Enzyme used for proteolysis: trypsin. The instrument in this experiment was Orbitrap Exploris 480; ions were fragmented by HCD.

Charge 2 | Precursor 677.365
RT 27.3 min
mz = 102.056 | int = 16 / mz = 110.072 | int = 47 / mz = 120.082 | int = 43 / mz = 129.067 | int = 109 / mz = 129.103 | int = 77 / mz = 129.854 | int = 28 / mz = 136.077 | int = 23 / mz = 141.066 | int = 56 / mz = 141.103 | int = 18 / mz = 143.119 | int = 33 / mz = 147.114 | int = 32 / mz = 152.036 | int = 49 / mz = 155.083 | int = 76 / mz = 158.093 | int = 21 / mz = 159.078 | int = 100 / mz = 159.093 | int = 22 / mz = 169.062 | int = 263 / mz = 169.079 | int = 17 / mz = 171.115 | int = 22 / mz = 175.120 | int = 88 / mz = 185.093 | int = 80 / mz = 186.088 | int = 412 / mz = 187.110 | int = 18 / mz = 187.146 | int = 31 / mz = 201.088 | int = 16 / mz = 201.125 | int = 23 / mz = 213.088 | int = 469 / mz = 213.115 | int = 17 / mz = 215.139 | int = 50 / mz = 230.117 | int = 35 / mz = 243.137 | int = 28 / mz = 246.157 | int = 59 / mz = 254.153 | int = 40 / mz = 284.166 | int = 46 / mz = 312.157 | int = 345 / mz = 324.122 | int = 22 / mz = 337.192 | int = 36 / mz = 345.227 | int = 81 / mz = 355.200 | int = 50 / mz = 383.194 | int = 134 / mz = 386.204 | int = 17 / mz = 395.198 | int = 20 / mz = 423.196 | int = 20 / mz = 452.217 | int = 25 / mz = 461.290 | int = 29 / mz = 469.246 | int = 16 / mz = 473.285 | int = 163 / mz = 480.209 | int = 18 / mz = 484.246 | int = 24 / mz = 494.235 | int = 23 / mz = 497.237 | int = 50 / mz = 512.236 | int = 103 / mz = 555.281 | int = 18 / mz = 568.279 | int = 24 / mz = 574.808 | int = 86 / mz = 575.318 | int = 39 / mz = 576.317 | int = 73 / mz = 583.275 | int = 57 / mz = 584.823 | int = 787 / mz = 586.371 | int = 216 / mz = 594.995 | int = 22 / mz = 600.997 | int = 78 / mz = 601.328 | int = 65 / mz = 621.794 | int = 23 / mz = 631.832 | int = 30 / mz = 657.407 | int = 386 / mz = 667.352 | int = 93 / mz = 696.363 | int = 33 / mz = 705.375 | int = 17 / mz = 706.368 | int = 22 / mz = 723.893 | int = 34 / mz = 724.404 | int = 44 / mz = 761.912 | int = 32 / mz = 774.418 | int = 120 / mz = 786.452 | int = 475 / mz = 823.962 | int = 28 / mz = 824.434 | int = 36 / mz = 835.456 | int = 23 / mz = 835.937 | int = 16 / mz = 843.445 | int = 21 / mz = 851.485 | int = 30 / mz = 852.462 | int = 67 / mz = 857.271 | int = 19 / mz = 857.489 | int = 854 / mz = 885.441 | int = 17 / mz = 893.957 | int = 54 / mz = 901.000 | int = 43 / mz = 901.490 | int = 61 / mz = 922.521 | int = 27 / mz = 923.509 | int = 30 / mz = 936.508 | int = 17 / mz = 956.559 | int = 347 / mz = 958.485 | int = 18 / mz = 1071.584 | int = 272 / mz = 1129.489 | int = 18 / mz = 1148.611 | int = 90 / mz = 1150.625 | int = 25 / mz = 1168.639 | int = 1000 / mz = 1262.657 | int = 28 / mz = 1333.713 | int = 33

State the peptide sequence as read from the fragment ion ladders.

The neutral mass is 1352.715 Da for the 2+ precursor at m/z 677.365.

Here is the y series, read from the C-terminus and starting from water plus a proton (19.018):
y1 175.120: +156.102 = R
y2 246.157: +71.037 = A
y3 345.227: +99.070 = V
y4 473.285: +128.058 = Q
y5 586.371: +113.086 = L/I
y6 657.407: +71.036 = A
y7 786.452: +129.045 = E
y8 857.489: +71.037 = A
y9 956.559: +99.070 = V
y10 1071.584: +115.025 = D
y11 1168.639: +97.055 = P
Beyond the last y ion, up to the whole peptide (MH+): 185.08 = perhaps A + N, or G + Q (order unknown)

b ladder as read from the N-terminus, with a proton (1.007) as the base:
b2 186.088: +185.081 = perhaps A + N, or G + Q (order unknown)
b? 497.237: +311.149 = residues left unassigned
b? 568.279: +71.042 = A

Reading, N- to C-terminus: [gap 185.081]PDVAEALQVAR (unresolved stretches are given as masses). Any L could be I.

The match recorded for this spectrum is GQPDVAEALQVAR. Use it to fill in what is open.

Gap 185.081 -> GQ (185.080)
Total: 1352.705 Da calculated, 1352.715 Da from the precursor.

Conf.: confident
Identified fragments: 102.06 is imm E; 143.12 is internal VA-CO; 158.09 is a2; 169.06 is b2-NH3; 171.12 is internal VA; 175.12 is y1; 185.09 is internal PD-CO; 186.09 is b2; 201.09 is internal AE; 213.09 is internal PD; 246.16 is y2; 312.16 is internal PDV; 345.23 is y3; 383.19 is internal PDVA; 469.25 is a5; 473.29 is y4; 480.21 is b5-NH3; 497.24 is b5; 512.24 is internal PDVAE; 568.28 is b6; 583.28 is internal PDVAEA; 584.82 is y11++; 586.37 is y5; 657.41 is y6; 786.45 is y7; 857.49 is y8; 956.56 is y9; 1071.58 is y10; 1150.63 is y11-H2O; 1168.64 is y11